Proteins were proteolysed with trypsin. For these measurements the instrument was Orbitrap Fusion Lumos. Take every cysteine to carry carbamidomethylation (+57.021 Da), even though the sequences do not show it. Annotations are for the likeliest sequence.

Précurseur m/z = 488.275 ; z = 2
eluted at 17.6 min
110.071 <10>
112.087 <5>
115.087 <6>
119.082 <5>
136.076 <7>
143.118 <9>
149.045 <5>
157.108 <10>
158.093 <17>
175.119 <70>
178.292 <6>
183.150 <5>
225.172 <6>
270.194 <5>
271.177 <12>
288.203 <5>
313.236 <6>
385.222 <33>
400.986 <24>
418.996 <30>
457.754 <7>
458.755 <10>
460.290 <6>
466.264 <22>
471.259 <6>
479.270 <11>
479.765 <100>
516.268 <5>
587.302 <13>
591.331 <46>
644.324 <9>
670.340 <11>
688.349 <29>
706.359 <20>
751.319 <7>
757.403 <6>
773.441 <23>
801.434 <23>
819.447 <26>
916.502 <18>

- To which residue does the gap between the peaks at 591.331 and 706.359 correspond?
  Measured gap 115.028 versus residue mass 115.027: a match to asparagine (N) with deamidation.

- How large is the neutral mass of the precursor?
  974.535 Da, from (m/z − 1.00728) × 2.

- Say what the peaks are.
  * 112.087 = immonium R-NH3
* 157.108 = y1-H2O
* 158.093 = y1-NH3
* 175.119 = y1
* 270.194 = b2
* 271.177 = y2-NH3
* 288.203 = y2
* 385.222 = b3
* 460.290 = y4
* 479.270 = p-H2O 2+
* 479.765 = p-NH3 2+
* 516.268 = b4
* 587.302 = b5
* 591.331 = y5
* 670.340 = b6-H2O
* 688.349 = b6
* 706.359 = y6
* 773.441 = a7
* 801.434 = b7
* 819.447 = y7

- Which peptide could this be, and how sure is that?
  1. RLN[Deamidated]MATLR	99%

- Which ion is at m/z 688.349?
  Assignment for m/z 688.349: b6, i.e. the first 6 residues (RLNMAT), charge 1+.

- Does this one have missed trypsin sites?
  1 found, after R1.